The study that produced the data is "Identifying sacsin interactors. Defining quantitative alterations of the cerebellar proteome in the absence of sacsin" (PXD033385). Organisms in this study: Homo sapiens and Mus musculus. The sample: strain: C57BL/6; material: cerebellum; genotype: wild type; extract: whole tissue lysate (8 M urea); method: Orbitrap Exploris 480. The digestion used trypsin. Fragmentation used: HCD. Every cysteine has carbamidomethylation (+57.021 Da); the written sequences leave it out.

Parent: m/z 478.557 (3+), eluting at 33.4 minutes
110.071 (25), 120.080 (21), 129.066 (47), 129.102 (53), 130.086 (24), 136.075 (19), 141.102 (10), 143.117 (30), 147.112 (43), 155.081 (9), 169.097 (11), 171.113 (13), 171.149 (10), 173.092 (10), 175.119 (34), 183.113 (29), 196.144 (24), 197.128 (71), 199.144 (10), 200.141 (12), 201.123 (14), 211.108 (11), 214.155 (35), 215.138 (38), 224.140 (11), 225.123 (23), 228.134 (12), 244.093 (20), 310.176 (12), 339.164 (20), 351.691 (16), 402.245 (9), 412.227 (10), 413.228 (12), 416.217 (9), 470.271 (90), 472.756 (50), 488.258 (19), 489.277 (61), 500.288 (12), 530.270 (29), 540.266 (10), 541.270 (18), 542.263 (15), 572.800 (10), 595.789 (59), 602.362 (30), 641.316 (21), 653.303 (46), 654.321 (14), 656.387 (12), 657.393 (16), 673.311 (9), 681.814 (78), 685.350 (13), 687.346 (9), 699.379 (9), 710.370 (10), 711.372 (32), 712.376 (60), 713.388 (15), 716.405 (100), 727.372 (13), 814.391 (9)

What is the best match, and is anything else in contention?
AGDMDLEWRQGR
Confidence in the match: 0.99
Other contenders: none

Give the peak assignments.
681.814 y11^2 | 595.789 y9^2 | 472.756 y7^2 | 129.066 b2 | 653.303 y10^2 | 175.119 y1 | 530.270 y8^2 | 244.093 b3 | 351.691 y5^2 | 685.350 y5-NH3 | 814.391 y6-NH3 | 416.217 y6^2
Probably mixed in: QINLSNIR, 2+, precursor 479.28. Ions: 402.245 y3 | 489.277 y4 | 602.362 y5 | 716.405 y6